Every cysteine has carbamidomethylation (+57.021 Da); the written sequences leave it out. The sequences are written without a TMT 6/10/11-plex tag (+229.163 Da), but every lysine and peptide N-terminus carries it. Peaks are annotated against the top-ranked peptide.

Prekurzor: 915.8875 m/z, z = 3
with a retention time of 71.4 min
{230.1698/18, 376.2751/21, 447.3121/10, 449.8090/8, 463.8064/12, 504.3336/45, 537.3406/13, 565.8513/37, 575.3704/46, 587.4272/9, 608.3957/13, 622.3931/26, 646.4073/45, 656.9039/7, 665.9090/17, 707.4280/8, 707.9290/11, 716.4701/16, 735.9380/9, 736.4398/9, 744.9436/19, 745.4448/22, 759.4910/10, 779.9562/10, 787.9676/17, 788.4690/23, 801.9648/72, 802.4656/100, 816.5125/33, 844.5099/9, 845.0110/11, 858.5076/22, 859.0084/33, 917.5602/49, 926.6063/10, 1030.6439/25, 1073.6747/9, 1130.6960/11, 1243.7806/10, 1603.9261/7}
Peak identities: y1 +K at 376.28, y2 +A at 447.31, y3 +G at 504.33, y4 +A at 575.37, y5 +A at 646.41, y6 +L at 759.49, y7 +G at 816.51, y8 +T at 917.56, y9 +I at 1030.64, b1 +K at 587.43, b2 +E at 716.47, b4 +PL at 926.61, b4²⁺ at 463.81, b5 +F at 1073.67, b5²⁺ at 537.34, b6 +G at 1130.70, b6²⁺ at 565.85, b7 +I at 1243.78, b7²⁺ at 622.39, b8²⁺ +S at 665.91, b10²⁺ +TG at 744.94, b11²⁺ +N at 801.96, b12²⁺ +I at 858.51, b8-H2O²⁺ at 656.90, b9-H2O²⁺ at 707.43, b10-H2O²⁺ at 735.94, intact tag at 230.17, b9-H2O²⁺ 13C at 707.93, b10-H2O²⁺ 13C at 736.44, b10²⁺ 13C at 745.44, b11²⁺ 13C at 802.47, b12²⁺ 13C at 859.01
Call: KEPLFGISTGNIITGLAAGAK (confidence 0.99)
Modified residues: only the fixed ones; Elemental formula: C117[13C]12H216N27[15N]3O34; Bond coverage: 18 of 20; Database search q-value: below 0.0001; Source protein: Carbamoyl-phosphate synthase [ammonia], mitochondrial (Cps1, Q8C196); Protein's organism: Mus musculus; Order taken from the database: P3-L4, T9-G10

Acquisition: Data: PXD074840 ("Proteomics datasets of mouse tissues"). The sample was prepared from Mus musculus. Sample conditions: strain: C57BL/6N; sex: male and female mixed in TMT set. Protease for the digest: trypsin. Note that the data were acquired on Orbitrap Exploris 240 with HCD fragmentation.